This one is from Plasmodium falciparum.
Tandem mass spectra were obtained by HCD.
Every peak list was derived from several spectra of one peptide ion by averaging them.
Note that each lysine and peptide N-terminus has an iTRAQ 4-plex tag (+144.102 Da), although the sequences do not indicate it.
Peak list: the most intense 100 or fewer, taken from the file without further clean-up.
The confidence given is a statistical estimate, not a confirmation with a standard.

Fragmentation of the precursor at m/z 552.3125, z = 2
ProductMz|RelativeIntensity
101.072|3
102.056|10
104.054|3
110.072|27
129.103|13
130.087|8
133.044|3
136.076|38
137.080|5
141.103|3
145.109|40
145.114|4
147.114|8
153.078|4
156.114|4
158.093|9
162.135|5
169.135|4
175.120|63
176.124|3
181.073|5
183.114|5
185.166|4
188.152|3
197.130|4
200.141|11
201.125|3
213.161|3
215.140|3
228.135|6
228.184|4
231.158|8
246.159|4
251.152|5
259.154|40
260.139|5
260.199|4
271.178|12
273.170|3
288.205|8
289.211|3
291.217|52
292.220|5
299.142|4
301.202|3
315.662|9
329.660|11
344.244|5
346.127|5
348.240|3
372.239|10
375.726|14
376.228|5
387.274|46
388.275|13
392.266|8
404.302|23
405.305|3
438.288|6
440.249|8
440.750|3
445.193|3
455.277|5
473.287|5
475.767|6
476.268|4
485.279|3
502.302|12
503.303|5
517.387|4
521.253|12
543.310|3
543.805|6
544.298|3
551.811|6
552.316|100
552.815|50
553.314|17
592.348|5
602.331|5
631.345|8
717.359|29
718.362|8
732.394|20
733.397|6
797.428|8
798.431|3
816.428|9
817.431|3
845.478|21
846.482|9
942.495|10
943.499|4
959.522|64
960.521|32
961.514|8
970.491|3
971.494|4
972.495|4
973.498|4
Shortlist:
1. NLTEDVIR | 99%
Intensity explained: 53%
Backbone bonds with an ion: 7 of 7
Order taken from the database: none
What each peak is:
102.056 → imm E
145.109 → tag ion
158.093 → y1-NH3
175.120 → y1
176.124 → y1 M+1
231.158 → a1
259.154 → b1
271.178 → y2-NH3
288.205 → y2
289.211 → y2 M+1
344.244 → a2
346.127 → internal TED
372.239 → b2
387.274 → y3
388.275 → y3 M+1
445.193 → internal TEDV
455.277 → b3-H2O
473.287 → b3
485.279 → y4-NH3
502.302 → y4
503.303 → y4 M+1
543.310 → precursor-H2O²⁺
543.805 → precursor-NH3²⁺
544.298 → precursor-NH3²⁺ M+1
552.316 → precursor²⁺
552.815 → precursor²⁺ M+1
553.314 → precursor²⁺ M+2
602.331 → b4
631.345 → y5
717.359 → b5
718.362 → b5 M+1
732.394 → y6
733.397 → y6 M+1
816.428 → b6
817.431 → b6 M+1
845.478 → y7
846.482 → y7 M+1